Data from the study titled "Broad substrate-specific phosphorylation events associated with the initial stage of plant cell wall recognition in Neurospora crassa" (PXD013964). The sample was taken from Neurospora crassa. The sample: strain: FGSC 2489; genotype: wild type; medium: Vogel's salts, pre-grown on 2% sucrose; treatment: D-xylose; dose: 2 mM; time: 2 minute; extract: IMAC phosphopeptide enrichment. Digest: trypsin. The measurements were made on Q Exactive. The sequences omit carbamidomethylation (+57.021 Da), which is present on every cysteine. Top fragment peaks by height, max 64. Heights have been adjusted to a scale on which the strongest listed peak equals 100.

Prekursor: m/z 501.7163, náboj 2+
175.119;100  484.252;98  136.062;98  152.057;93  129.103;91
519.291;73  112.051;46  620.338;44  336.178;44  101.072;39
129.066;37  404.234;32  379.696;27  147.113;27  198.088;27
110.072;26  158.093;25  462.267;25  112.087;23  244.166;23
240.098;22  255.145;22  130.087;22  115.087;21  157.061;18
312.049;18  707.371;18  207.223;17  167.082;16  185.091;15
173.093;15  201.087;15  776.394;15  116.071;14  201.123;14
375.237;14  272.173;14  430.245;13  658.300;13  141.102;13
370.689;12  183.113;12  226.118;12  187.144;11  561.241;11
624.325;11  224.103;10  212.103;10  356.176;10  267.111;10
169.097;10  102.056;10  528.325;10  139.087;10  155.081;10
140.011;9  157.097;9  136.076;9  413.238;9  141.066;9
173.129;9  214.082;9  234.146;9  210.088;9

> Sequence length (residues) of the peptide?
It contains 10 residues.

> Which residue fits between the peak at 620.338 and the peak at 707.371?
Gap: 87.033 | Match: serine (S) | Residue mass: 87.032

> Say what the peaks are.
y1 +R (175.119), y3 +SL (375.237), y4 +S (462.267), y5 +G (519.291), y6 +T (620.338), y7 +S (707.371), b2 +GA (129.066), y1-NH3 (158.093), y8-H3PO4 (776.394), b3-H3PO4 (198.088), a2 (101.072), immonium R-NH3 (112.087)

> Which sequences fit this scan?
GAS[Phospho]STGSSLR
ID confidence: 0.98

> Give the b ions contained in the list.
b2.

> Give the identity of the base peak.
Peak at m/z 175.119, assigned y1: the last residue (R), charge 1+.

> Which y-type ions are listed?
y1, y3, y4, y5, y6 and y7.

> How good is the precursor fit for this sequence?
theoretical_mz=501.7162; error=+0.1 ppm.